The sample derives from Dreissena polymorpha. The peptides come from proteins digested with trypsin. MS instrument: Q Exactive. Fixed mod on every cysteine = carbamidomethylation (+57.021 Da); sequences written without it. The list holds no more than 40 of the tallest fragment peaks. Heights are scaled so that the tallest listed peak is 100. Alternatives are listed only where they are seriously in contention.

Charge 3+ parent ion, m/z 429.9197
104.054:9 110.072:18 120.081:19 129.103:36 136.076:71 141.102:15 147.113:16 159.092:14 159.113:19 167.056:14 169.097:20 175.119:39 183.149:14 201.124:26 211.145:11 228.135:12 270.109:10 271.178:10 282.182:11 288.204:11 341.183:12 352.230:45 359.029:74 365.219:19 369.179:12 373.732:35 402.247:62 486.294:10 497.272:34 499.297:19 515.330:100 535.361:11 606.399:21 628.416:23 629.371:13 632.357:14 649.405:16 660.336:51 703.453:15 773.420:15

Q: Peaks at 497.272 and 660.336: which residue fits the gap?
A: Measured gap 163.064 versus residue mass 163.063: a match to tyrosine (Y).

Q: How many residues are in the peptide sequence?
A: It contains 11 residues.

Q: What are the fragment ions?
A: 175.119 = y1 +R, 288.204 = y2 +L, 402.247 = y3 +N, 515.330 = y4 +I, 628.416 = y5 +I, 341.183 = b3 +KPD, 497.272 = b5 +GV, 660.336 = b6 +Y, 773.420 = b7 +I, 271.178 = y2-NH3, 228.135 = int. IN, 270.109 = int. PDG, 369.179 = int. PDGV, 136.076 = imm Y

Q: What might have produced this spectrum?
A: KPDGVYIINLR
Probability: 0.99
Lower-ranked matches: none

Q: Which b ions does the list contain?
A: b3, b5, b6 and b7.

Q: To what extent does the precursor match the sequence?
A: Computed m/z 429.9188, giving +2.0 ppm error.

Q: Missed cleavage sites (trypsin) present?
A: No, none.